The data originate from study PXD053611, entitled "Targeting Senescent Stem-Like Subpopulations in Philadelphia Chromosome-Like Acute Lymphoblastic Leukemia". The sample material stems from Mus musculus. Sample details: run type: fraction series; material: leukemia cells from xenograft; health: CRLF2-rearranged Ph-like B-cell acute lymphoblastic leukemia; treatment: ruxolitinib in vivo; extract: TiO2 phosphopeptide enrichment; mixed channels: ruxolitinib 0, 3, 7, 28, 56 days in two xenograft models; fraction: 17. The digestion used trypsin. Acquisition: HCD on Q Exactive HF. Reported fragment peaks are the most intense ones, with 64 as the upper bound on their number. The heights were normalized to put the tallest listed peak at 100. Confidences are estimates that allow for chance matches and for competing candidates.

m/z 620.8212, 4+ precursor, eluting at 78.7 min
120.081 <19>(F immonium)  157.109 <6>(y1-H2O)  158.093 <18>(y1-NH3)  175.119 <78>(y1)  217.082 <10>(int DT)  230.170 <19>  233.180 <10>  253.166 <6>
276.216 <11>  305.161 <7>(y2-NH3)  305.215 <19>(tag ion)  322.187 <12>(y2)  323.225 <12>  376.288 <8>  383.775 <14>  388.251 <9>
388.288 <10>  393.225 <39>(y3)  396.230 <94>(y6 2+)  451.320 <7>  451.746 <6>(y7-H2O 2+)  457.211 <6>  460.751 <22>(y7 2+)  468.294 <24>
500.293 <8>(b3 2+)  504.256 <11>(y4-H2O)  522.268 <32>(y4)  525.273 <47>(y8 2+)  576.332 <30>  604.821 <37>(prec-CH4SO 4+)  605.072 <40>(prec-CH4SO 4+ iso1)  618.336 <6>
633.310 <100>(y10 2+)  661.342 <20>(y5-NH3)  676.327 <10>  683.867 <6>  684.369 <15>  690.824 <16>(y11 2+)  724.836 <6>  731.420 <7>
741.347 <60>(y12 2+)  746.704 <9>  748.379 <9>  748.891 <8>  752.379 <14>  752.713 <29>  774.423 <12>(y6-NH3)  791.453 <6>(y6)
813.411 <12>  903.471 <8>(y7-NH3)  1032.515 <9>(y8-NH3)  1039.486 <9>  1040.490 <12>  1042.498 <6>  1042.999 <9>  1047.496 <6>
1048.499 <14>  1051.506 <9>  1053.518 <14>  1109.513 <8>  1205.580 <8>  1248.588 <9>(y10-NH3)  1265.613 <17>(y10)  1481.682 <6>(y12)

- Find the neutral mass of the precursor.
  M = (m/z − 1.00728) × 4 = 2479.256 Da.

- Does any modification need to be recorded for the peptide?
  Yes, modified as follows: a TMTpro tag on the N-terminus, oxidation on M1 and a TMTpro tag on K2.

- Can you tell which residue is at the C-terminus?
  That is arginine (R).

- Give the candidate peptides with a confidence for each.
  (tmtpro)-M(ox)K(tmtpro)DTDSEEEIREAFR - 99%

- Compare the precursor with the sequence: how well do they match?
  Calculation gives m/z 620.8200, hence an error of +1.9 ppm.

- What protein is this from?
  Calmodulin-1 (Calm1, P0DP26), residues 77 to 91 (shared; other genes: 2).

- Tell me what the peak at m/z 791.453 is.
  The annotation at m/z 791.453 is y6, which stands for the last 6 residues (IREAFR), charge 1+.